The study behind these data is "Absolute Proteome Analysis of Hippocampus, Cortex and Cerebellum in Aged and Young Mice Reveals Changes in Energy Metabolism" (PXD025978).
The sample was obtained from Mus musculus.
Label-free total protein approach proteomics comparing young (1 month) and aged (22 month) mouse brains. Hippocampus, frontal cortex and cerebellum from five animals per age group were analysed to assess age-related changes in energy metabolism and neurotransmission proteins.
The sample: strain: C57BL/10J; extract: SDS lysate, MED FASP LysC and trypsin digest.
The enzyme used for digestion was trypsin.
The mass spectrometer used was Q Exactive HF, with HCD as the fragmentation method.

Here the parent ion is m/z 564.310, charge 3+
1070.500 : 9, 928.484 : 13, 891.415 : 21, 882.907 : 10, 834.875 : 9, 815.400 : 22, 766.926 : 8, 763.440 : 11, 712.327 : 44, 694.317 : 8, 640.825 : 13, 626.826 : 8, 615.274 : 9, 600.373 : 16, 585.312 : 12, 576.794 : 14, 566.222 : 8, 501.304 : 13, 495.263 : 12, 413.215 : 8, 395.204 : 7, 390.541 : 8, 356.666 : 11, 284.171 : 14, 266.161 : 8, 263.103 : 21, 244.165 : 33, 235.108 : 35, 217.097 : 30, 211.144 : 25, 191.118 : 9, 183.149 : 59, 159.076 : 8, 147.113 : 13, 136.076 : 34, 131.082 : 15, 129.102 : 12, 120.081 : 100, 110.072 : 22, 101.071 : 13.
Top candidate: SASIRDANLYVSGLPK
Assignment confidence: high
Lower-ranked matches: none
Modified residues: none | Backbone bonds with an ion: 7 of 15 | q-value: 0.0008 | Precursor neutral mass: 1689.908 Da | Residues whose order the peaks leave open: S1-A2, S3-N8, S12-L14
Interpreted peaks:
129.10,y1-H2O
131.08,a2
136.08,imm. Y
147.11,y1
159.08,b2
244.17,y2
501.30,y5
600.37,y6
763.44,y7
766.93,y14²⁺
815.40,b8
928.48,b9